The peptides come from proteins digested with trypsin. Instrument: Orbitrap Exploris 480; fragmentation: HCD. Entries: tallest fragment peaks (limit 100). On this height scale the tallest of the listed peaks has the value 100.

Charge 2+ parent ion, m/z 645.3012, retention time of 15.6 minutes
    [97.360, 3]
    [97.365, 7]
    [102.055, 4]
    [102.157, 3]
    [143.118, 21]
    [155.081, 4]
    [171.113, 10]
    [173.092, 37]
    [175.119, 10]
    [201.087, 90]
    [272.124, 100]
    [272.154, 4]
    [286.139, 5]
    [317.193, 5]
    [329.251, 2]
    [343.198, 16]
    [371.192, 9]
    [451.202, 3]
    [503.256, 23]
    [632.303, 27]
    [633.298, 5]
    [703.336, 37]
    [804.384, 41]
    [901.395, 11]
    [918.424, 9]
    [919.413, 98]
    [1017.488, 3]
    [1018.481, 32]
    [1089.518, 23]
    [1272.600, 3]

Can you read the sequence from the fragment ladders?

The precursor m/z of 645.3012 at charge 2+ translates to a neutral mass of 1288.588 Da.

y ladder, starting at 19.018 for water plus a proton, read from the C-terminus:
y1 175.119: +156.101 = R
y3 317.193: +142.074 = maybe A + A
y(n) 503.256: +186.063 = possibly W, or A + D, or E + G (order not shown)
y(n) 632.303: +129.047 = E
y(n) 703.336: +71.033 = A
y(n) 804.384: +101.048 = T
y(n) 919.413: +115.029 = maybe D
y(n) 1018.481: +99.068 = V
y(n) 1089.518: +71.037 = A
Remaining mass between the last y ion and MH+: 200.08 = possibly A + E, or C + P (order not shown)

b ladder, read from the N-terminal end, beginning with a proton (1.007):
b2 201.087: +200.080 = possibly A + E, or C + P (order not shown)
b3 272.124: +71.037 = A
b4 371.192: +99.068 = V

Partial sequence: {200.080}AV{115.029}TAE{186.063}{142.074}R.

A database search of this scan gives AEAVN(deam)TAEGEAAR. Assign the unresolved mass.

200.080 Da is AE, whose residues add up to 200.080.
115.029 Da is N(deam), whose residues add up to 115.027.
186.063 Da is GE, whose residues add up to 186.064.
142.074 Da is AA, whose residues add up to 142.074.
The peptide's calculated mass is 1288.590 Da.

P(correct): 99%
Explained peaks:
102.055: immonium E
143.118: int AV-CO
171.113: int AV
173.092: a2
175.119: y1
201.087: b2
272.124: b3
286.139: int AVN(deam)
317.193: y3
343.198: a4
371.192: b4
451.202: y9-H2O^2+
503.256: y5
632.303: y6
703.336: y7
804.384: y8
901.395: y9-H2O
919.413: y9
1018.481: y10
1089.518: y11